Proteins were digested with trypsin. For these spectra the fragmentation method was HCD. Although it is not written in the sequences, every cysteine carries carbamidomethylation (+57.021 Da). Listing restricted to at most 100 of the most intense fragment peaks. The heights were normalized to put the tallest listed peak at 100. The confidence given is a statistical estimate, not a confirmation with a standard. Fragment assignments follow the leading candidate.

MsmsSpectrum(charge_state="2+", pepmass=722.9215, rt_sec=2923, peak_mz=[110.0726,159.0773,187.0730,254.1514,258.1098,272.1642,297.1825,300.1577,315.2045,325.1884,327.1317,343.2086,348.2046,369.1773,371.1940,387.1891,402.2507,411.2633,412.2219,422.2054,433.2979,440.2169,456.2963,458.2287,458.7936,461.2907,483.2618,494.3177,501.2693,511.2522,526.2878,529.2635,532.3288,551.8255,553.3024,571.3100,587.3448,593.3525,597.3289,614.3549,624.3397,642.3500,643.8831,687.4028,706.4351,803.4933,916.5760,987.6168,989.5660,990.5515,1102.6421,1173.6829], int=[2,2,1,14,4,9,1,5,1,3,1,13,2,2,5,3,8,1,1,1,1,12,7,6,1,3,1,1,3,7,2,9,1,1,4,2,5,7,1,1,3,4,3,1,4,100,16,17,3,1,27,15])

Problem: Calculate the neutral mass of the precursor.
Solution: From (m/z − 1.00728) × 2 we get 1443.828 Da.

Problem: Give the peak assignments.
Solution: {"343.2086": "y3 +APR", "456.2963": "y4 +I", "593.3525": "y5 +H", "706.4351": "y6 +L", "803.4933": "y7 +P", "402.2507": "y7^2", "916.5760": "y8 +L", "458.7936": "y8^2", "987.6168": "y9 +A", "494.3177": "y9^2", "643.8831": "y12^2 +LAD", "687.4028": "y13^2 +S", "159.0773": "b2 +AS", "272.1642": "b3 +L", "458.2287": "b5 +AD", "529.2635": "b6 +A", "642.3500": "b7 +L", "989.5660": "b10 +PLH", "1102.6421": "b11 +I", "551.8255": "b11^2", "1173.6829": "b12 +A", "587.3448": "b12^2", "254.1514": "b3-H2O", "325.1884": "b4-H2O", "440.2169": "b5-H2O", "511.2522": "b6-H2O", "624.3397": "b7-H2O", "501.2693": "a6", "614.3549": "a7", "187.0730": "int(AD)", "258.1098": "int(ADA)", "300.1577": "int(LAD)", "348.2046": "int(PLH)", "371.1940": "int(LADA)", "387.1891": "int(SLAD)", "461.2907": "int(LPLH)", "532.3288": "int(PLHIA)", "110.0726": "immonium H"}

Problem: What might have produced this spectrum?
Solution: ASLADALPLHIAPR, probability 0.99

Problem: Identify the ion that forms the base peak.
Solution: m/z 803.4933 is due to y7, that is, the last 7 residues (PLHIAPR), charge 1+.

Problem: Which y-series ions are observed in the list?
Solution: y3, y4, y5, y6, y7, y8, y9, y12 and y13.

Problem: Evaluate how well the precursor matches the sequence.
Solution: Theoretical m/z = 722.9172, thus error = +6.0 ppm.